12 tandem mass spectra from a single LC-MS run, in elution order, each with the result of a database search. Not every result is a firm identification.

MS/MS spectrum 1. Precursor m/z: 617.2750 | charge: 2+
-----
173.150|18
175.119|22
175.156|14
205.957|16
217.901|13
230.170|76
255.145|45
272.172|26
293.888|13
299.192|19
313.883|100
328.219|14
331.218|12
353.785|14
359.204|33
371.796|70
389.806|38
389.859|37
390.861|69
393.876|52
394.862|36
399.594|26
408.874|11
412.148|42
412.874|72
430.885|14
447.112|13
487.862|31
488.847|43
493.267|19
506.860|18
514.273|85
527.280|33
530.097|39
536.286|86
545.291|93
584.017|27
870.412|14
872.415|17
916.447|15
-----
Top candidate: [+229.1629]-TT[+79.9663]SM[+15.9949]ESPR - 60%; else [+229.1629]-TTS[+79.9663]M[+15.9949]ESPR - 25%; else another sequence or form - 15%
These differ only in where the modification sits.
Assignments, taking the likeliest candidate:
-----
173.150|18 <?>
175.119|22 <y1>
175.156|14 <?>
205.957|16 <?>
217.901|13 <?>
230.170|76 <cleaved tag>
255.145|45 <y2-NH3>
272.172|26 <y2>
293.888|13 <?>
299.192|19 <?>
313.883|100 <?>
328.219|14 <?>
331.218|12 <b1>
353.785|14 <?>
359.204|33 <y3>
371.796|70 <?>
389.806|38 <?>
389.859|37 <?>
390.861|69 <?>
393.876|52 <?>
394.862|36 <?>
399.594|26 <?>
408.874|11 <?>
412.148|42 <?>
412.874|72 <?>
430.885|14 <?>
447.112|13 <?>
487.862|31 <?>
488.847|43 <?>
493.267|19 <?>
506.860|18 <?>
514.273|85 <?>
527.280|33 <?>
530.097|39 <?>
536.286|86 <?>
545.291|93 <?>
584.017|27 <?>
870.412|14 <?>
872.415|17 <?>
916.447|15 <?>
-----

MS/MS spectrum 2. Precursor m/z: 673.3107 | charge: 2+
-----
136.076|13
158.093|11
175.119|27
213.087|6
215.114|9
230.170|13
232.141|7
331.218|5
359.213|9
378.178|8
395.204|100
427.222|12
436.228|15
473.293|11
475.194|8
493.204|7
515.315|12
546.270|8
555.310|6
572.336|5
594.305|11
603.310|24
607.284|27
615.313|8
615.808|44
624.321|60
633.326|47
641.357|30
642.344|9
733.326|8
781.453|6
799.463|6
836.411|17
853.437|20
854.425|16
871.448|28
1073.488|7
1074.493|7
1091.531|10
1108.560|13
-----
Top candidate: [+229.1629]-ERGS[+79.9663]PDYGR - 99%
Bonds covered: 7 of 8
Assignments:
-----
136.076|13 <Imm-Y>
158.093|11 <y1-NH3>
175.119|27 <y1>
213.087|6 <PD internal>
215.114|9 <y2-NH3>
230.170|13 <cleaved tag>
232.141|7 <y2>
331.218|5 <a1>
359.213|9 <b1>
378.178|8 <y3-NH3>
395.204|100 <y3>
427.222|12 <b6-H3PO4^2>
436.228|15 <?>
473.293|11 <?>
475.194|8 <?>
493.204|7 <y4-NH3>
515.315|12 <b2>
546.270|8 <?>
555.310|6 <b3-NH3>
572.336|5 <b3>
594.305|11 <?>
603.310|24 <?>
607.284|27 <y5>
615.313|8 <?>
615.808|44 <?>
624.321|60 <p-H3PO4^2>
633.326|47 <?>
641.357|30 <b4-H3PO4>
642.344|9 <?>
733.326|8 <y7-H3PO4>
781.453|6 <?>
799.463|6 <?>
836.411|17 <?>
853.437|20 <b6-H3PO4>
854.425|16 <?>
871.448|28 <?>
1073.488|7 <?>
1074.493|7 <?>
1091.531|10 <?>
1108.560|13 <?>
-----

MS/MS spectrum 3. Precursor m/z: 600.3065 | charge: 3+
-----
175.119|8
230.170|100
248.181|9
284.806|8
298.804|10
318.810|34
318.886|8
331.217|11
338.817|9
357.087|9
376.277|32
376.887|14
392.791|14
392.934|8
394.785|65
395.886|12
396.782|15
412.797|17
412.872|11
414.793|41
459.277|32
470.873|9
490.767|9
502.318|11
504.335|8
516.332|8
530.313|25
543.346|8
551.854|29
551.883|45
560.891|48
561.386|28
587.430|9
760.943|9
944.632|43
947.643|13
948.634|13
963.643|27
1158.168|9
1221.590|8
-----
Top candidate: [+229.1629]-TQAPST[+79.9663]PSSEQK[+229.1629] - 60%; else [+229.1629]-TQAPS[+79.9663]TPSSEQK[+229.1629] - 15%; else [+229.1629]-TQAPSTPSS[+79.9663]EQK[+229.1629] - 10%; else [+229.1629]-TQAPSTPS[+79.9663]SEQK[+229.1629] - 5%
These differ only in where the modification sits.
Assignments, taking the likeliest candidate:
-----
175.119|8 <?>
230.170|100 <cleaved tag>
248.181|9 <?>
284.806|8 <?>
298.804|10 <?>
318.810|34 <?>
318.886|8 <?>
331.217|11 <b1>
338.817|9 <?>
357.087|9 <?>
376.277|32 <y1>
376.887|14 <?>
392.791|14 <?>
392.934|8 <?>
394.785|65 <?>
395.886|12 <?>
396.782|15 <?>
412.797|17 <?>
412.872|11 <?>
414.793|41 <?>
459.277|32 <b2>
470.873|9 <?>
490.767|9 <?>
502.318|11 <a3>
504.335|8 <y2>
516.332|8 <?>
530.313|25 <b3>
543.346|8 <?>
551.854|29 <?>
551.883|45 <?>
560.891|48 <?>
561.386|28 <?>
587.430|9 <?>
760.943|9 <?>
944.632|43 <?>
947.643|13 <?>
948.634|13 <?>
963.643|27 <?>
1158.168|9 <?>
1221.590|8 <?>
-----

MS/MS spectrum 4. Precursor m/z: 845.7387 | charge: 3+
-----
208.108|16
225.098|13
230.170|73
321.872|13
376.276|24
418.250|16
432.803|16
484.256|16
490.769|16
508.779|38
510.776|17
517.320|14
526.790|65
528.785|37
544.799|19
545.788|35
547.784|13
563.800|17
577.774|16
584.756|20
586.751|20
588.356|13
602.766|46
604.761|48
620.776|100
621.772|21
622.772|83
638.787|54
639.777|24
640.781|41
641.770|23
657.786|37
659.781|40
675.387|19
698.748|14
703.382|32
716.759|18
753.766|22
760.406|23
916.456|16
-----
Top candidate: [+229.1629]-TSVADGSS[+79.9663]PPHSHNIEM[+15.9949]SK[+229.1629] - 30%; else [+229.1629]-TSVADGSSPPHSHNIEM[+15.9949]S[+79.9663]K[+229.1629] - 30%; else [+229.1629]-TSVADGS[+79.9663]SPPHSHNIEM[+15.9949]SK[+229.1629] - 15%; else [+229.1629]-TSVADGSSPPHS[+79.9663]HNIEM[+15.9949]SK[+229.1629] - 15%
These differ only in where the modification sits.
Taxon: Arabidopsis thaliana
Assignments, taking the likeliest candidate:
-----
208.108|16 <?>
225.098|13 <?>
230.170|73 <cleaved tag>
321.872|13 <?>
376.276|24 <y1>
418.250|16 <b2>
432.803|16 <?>
484.256|16 <?>
490.769|16 <?>
508.779|38 <?>
510.776|17 <?>
517.320|14 <b3>
526.790|65 <?>
528.785|37 <?>
544.799|19 <?>
545.788|35 <?>
547.784|13 <?>
563.800|17 <?>
577.774|16 <?>
584.756|20 <?>
586.751|20 <?>
588.356|13 <b4>
602.766|46 <?>
604.761|48 <?>
620.776|100 <?>
621.772|21 <?>
622.772|83 <?>
638.787|54 <?>
639.777|24 <?>
640.781|41 <?>
641.770|23 <?>
657.786|37 <?>
659.781|40 <?>
675.387|19 <a5>
698.748|14 <?>
703.382|32 <b5>
716.759|18 <?>
753.766|22 <?>
760.406|23 <b6>
916.456|16 <b8-H3PO4>
-----

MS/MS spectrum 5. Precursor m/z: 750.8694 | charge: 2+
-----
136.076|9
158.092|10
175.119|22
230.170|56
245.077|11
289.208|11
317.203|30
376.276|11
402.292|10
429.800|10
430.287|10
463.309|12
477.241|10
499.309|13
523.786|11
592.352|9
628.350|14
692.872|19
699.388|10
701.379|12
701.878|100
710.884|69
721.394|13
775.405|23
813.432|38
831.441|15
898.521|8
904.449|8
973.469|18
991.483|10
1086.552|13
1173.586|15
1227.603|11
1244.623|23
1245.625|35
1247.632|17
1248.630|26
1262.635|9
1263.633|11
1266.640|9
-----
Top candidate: [+229.1629]-SIS[+79.9663]EANIAGSSR - 99%
Bonds covered: 6 of 11
Assignments:
-----
136.076|9 <?>
158.092|10 <y1-NH3>
175.119|22 <y1>
230.170|56 <cleaved tag>
245.077|11 <?>
289.208|11 <a1>
317.203|30 <b1>
376.276|11 <?>
402.292|10 <a2>
429.800|10 <?>
430.287|10 <b2>
463.309|12 <?>
477.241|10 <y5>
499.309|13 <b3-H3PO4>
523.786|11 <?>
592.352|9 <?>
628.350|14 <b4-H3PO4>
692.872|19 <?>
699.388|10 <b5-H3PO4>
701.379|12 <?>
701.878|100 <p-H3PO4^2>
710.884|69 <?>
721.394|13 <?>
775.405|23 <y8>
813.432|38 <b6-H3PO4>
831.441|15 <?>
898.521|8 <?>
904.449|8 <y9>
973.469|18 <y10-H3PO4>
991.483|10 <?>
1086.552|13 <y11-H3PO4>
1173.586|15 <?>
1227.603|11 <?>
1244.623|23 <?>
1245.625|35 <?>
1247.632|17 <?>
1248.630|26 <?>
1262.635|9 <?>
1263.633|11 <?>
1266.640|9 <?>
-----

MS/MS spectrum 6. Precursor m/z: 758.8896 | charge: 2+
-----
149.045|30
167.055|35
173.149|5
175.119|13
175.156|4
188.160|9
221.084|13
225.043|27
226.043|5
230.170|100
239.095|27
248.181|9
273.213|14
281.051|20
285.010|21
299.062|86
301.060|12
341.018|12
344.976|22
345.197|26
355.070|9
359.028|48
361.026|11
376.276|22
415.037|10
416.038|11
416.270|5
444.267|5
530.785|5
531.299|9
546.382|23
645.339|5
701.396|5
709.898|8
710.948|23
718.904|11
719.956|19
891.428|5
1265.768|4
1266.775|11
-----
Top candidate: [+229.1629]-DVSS[+79.9663]SADGLK[+229.1629] - 55%; else [+229.1629]-DVSSS[+79.9663]ADGLK[+229.1629] - 30%
These differ only in where the modification sits.
Assignments, taking the likeliest candidate:
-----
149.045|30 <?>
167.055|35 <?>
173.149|5 <?>
175.119|13 <?>
175.156|4 <?>
188.160|9 <?>
221.084|13 <?>
225.043|27 <?>
226.043|5 <?>
230.170|100 <cleaved tag>
239.095|27 <?>
248.181|9 <?>
273.213|14 <?>
281.051|20 <?>
285.010|21 <?>
299.062|86 <?>
301.060|12 <?>
341.018|12 <?>
344.976|22 <?>
345.197|26 <b1>
355.070|9 <?>
359.028|48 <?>
361.026|11 <?>
376.276|22 <y1>
415.037|10 <?>
416.038|11 <?>
416.270|5 <a2>
444.267|5 <b2>
530.785|5 <?>
531.299|9 <b3>
546.382|23 <y3>
645.339|5 <?>
701.396|5 <?>
709.898|8 <p-H3PO4^2>
710.948|23 <?>
718.904|11 <?>
719.956|19 <?>
891.428|5 <?>
1265.768|4 <?>
1266.775|11 <?>
-----

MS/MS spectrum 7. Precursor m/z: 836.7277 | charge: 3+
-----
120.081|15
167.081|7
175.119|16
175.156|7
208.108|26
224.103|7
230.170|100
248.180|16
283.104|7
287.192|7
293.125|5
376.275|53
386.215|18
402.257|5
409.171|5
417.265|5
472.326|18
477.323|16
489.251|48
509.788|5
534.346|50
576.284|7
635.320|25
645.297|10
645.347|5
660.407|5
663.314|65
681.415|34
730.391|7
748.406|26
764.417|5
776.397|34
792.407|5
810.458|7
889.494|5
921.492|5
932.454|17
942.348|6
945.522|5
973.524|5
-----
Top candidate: [+229.1629]-GSDSSLSS[+79.9663]PGSQGNQEFGTK[+229.1629] - 65%; else [+229.1629]-GSDSSLS[+79.9663]SPGSQGNQEFGTK[+229.1629] - 30%
These differ only in where the modification sits.
Assignments, taking the likeliest candidate:
-----
120.081|15 <Imm-F>
167.081|7 <?>
175.119|16 <?>
175.156|7 <?>
208.108|26 <?>
224.103|7 <?>
230.170|100 <cleaved tag>
248.180|16 <?>
283.104|7 <?>
287.192|7 <b1>
293.125|5 <?>
376.275|53 <y1>
386.215|18 <?>
402.257|5 <?>
409.171|5 <?>
417.265|5 <?>
472.326|18 <?>
477.323|16 <y2>
489.251|48 <b3>
509.788|5 <?>
534.346|50 <y3>
576.284|7 <b4>
635.320|25 <a5>
645.297|10 <?>
645.347|5 <?>
660.407|5 <?>
663.314|65 <b5>
681.415|34 <y4>
730.391|7 <?>
748.406|26 <a6>
764.417|5 <?>
776.397|34 <b6>
792.407|5 <?>
810.458|7 <y5>
889.494|5 <?>
921.492|5 <y6-NH3>
932.454|17 <b8-H3PO4>
942.348|6 <?>
945.522|5 <?>
973.524|5 <?>
-----

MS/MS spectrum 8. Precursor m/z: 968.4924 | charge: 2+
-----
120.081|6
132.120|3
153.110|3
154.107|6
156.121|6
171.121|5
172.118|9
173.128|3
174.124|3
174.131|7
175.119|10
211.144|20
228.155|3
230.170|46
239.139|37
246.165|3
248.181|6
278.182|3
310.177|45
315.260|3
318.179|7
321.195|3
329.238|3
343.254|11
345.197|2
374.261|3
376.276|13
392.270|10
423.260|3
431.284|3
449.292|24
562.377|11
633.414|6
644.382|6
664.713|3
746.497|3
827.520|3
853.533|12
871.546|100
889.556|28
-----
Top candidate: [+229.1629]-LVSDTEVSELETNDR - 60%; else another sequence or form - 40%
Assignments:
-----
120.081|6 <?>
132.120|3 <?>
153.110|3 <?>
154.107|6 <?>
156.121|6 <?>
171.121|5 <?>
172.118|9 <?>
173.128|3 <?>
174.124|3 <?>
174.131|7 <?>
175.119|10 <y1>
211.144|20 <?>
228.155|3 <?>
230.170|46 <cleaved tag>
239.139|37 <?>
246.165|3 <?>
248.181|6 <?>
278.182|3 <?>
310.177|45 <?>
315.260|3 <a1>
318.179|7 <?>
321.195|3 <?>
329.238|3 <?>
343.254|11 <b1>
345.197|2 <?>
374.261|3 <?>
376.276|13 <?>
392.270|10 <?>
423.260|3 <?>
431.284|3 <?>
449.292|24 <?>
562.377|11 <?>
633.414|6 <?>
644.382|6 <b4>
664.713|3 <?>
746.497|3 <?>
827.520|3 <?>
853.533|12 <?>
871.546|100 <?>
889.556|28 <?>
-----

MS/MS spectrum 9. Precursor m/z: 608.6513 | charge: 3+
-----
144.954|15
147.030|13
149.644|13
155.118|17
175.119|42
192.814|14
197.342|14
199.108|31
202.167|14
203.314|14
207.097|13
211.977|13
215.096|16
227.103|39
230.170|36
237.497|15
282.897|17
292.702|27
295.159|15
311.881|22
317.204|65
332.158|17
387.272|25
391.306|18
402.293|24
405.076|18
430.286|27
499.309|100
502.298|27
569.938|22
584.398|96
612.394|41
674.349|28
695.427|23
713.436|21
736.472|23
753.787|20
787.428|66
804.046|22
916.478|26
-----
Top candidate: [+229.1629]-SIS[+79.9663]ITPEIGDDIVR - 80%; else [+229.1629]-SISIT[+79.9663]PEIGDDIVR - 15%
These differ only in where the modification sits.
Assignments, taking the likeliest candidate:
-----
144.954|15 <?>
147.030|13 <?>
149.644|13 <?>
155.118|17 <?>
175.119|42 <y1>
192.814|14 <?>
197.342|14 <?>
199.108|31 <TP internal>
202.167|14 <?>
203.314|14 <?>
207.097|13 <?>
211.977|13 <?>
215.096|16 <?>
227.103|39 <PE internal>
230.170|36 <cleaved tag>
237.497|15 <?>
282.897|17 <?>
292.702|27 <?>
295.159|15 <?>
311.881|22 <?>
317.204|65 <b1>
332.158|17 <?>
387.272|25 <y3>
391.306|18 <?>
402.293|24 <a2>
405.076|18 <?>
430.286|27 <b2>
499.309|100 <b3-H3PO4>
502.298|27 <y4>
569.938|22 <?>
584.398|96 <?>
612.394|41 <b4-H3PO4>
674.349|28 <y6>
695.427|23 <?>
713.436|21 <b5-H3PO4>
736.472|23 <?>
753.787|20 <?>
787.428|66 <y7>
804.046|22 <?>
916.478|26 <y8>
-----

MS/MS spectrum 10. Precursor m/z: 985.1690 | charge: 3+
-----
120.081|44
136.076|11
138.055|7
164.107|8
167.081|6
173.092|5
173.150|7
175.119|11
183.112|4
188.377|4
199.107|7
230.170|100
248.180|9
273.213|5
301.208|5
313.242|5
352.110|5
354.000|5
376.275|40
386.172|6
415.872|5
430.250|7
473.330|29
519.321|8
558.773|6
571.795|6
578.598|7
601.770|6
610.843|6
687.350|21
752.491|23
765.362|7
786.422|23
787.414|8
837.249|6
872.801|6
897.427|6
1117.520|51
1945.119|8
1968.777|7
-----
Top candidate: [+229.1629]-AEQEVSEDIFAAVTPTADPVT[+79.9663]PK[+229.1629] - 85%; else another sequence or form - 15%
Bonds covered: 7 of 22
Assignments:
-----
120.081|44 <Imm-F>
136.076|11 <?>
138.055|7 <?>
164.107|8 <?>
167.081|6 <?>
173.092|5 <TA internal>
173.150|7 <?>
175.119|11 <?>
183.112|4 <?>
188.377|4 <?>
199.107|7 <TP internal>
230.170|100 <cleaved tag>
248.180|9 <?>
273.213|5 <a1>
301.208|5 <b1>
313.242|5 <?>
352.110|5 <?>
354.000|5 <?>
376.275|40 <y1>
386.172|6 <?>
415.872|5 <?>
430.250|7 <b2>
473.330|29 <y2>
519.321|8 <?>
558.773|6 <?>
571.795|6 <?>
578.598|7 <?>
601.770|6 <?>
610.843|6 <?>
687.350|21 <b4>
752.491|23 <y5-H3PO4>
765.362|7 <?>
786.422|23 <b5>
787.414|8 <?>
837.249|6 <?>
872.801|6 <?>
897.427|6 <?>
1117.520|51 <b8>
1945.119|8 <?>
1968.777|7 <?>
-----

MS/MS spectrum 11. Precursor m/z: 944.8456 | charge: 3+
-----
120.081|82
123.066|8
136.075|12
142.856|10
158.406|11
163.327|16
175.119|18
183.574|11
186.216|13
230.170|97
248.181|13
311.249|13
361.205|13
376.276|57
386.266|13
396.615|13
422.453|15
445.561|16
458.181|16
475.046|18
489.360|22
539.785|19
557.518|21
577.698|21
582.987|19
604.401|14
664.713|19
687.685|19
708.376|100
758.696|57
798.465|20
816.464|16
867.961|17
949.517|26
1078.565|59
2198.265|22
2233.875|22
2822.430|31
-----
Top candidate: [+229.1629]-SLYDLQELLDTTIIAS[+79.9663]SGNLK[+229.1629] - 50%; else [+229.1629]-SLYDLQELLDTTIIASS[+79.9663]GNLK[+229.1629] - 40%
These differ only in where the modification sits.
Assignments, taking the likeliest candidate:
-----
120.081|82 <?>
123.066|8 <?>
136.075|12 <Imm-Y>
142.856|10 <?>
158.406|11 <?>
163.327|16 <?>
175.119|18 <?>
183.574|11 <?>
186.216|13 <?>
230.170|97 <cleaved tag>
248.181|13 <?>
311.249|13 <?>
361.205|13 <?>
376.276|57 <y1>
386.266|13 <?>
396.615|13 <?>
422.453|15 <?>
445.561|16 <?>
458.181|16 <?>
475.046|18 <?>
489.360|22 <y2>
539.785|19 <?>
557.518|21 <?>
577.698|21 <?>
582.987|19 <?>
604.401|14 <?>
664.713|19 <?>
687.685|19 <?>
708.376|100 <b4>
758.696|57 <?>
798.465|20 <?>
816.464|16 <?>
867.961|17 <?>
949.517|26 <b6>
1078.565|59 <b7>
2198.265|22 <?>
2233.875|22 <?>
2822.430|31 <?>
-----

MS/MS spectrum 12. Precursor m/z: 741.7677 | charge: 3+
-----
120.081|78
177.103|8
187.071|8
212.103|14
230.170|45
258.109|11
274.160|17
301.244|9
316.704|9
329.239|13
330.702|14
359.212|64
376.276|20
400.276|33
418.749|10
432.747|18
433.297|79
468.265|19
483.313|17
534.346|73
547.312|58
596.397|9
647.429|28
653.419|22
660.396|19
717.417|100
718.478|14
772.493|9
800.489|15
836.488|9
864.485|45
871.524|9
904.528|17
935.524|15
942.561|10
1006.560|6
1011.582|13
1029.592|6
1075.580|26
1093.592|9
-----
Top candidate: [+229.1629]-VAM[+15.9949]IGFAASLLGEALTGK[+229.1629] - 99%
Bonds covered: 14 of 17
Assignments:
-----
120.081|78 <Imm-F>
177.103|8 <?>
187.071|8 <GE internal>
212.103|14 <?>
230.170|45 <cleaved tag>
258.109|11 <GEA internal>
274.160|17 <?>
301.244|9 <a1>
316.704|9 <?>
329.239|13 <b1>
330.702|14 <?>
359.212|64 <?>
376.276|20 <y1>
400.276|33 <b2>
418.749|10 <?>
432.747|18 <?>
433.297|79 <y2>
468.265|19 <?>
483.313|17 <b3-CH4SO>
534.346|73 <y3>
547.312|58 <b3>
596.397|9 <b4-CH4SO>
647.429|28 <y4>
653.419|22 <b5-CH4SO>
660.396|19 <b4>
717.417|100 <b5>
718.478|14 <?>
772.493|9 <?>
800.489|15 <b6-CH4SO>
836.488|9 <a6>
864.485|45 <b6>
871.524|9 <b7-CH4SO>
904.528|17 <y7>
935.524|15 <b7>
942.561|10 <b8-CH4SO>
1006.560|6 <b8>
1011.582|13 <?>
1029.592|6 <b9-CH4SO>
1075.580|26 <b9-H2O>
1093.592|9 <b9>
-----

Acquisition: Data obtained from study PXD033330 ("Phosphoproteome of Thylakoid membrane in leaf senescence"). The sample is from Arabidopsis thaliana. The study asks how the thylakoid kinase STN7 affects leaf senescence in Arabidopsis. Thylakoid membrane proteomes and phosphoproteomes from wild type and stn7 mutant leaves across senescence were compared using 6-plex TMT labelling, with all conditions mixed in each run. Thylakoid membrane proteins digested, TMT 6-plex labelled, mid-pH RPLC fractionated (24 concatenated fractions, 12 combined for Fe3+-NTA IMAC phosphopeptide enrichment); nanoLC (100 cm C18, 240 min gradient) Q Exactive HCD data-dependent acquisition. Recorded for this sample: material: leaf thylakoid membrane; extract: phosphopeptides (Fe3+-NTA IMAC enrichment); fraction: 03. Digest: trypsin. Instrument used: Q Exactive.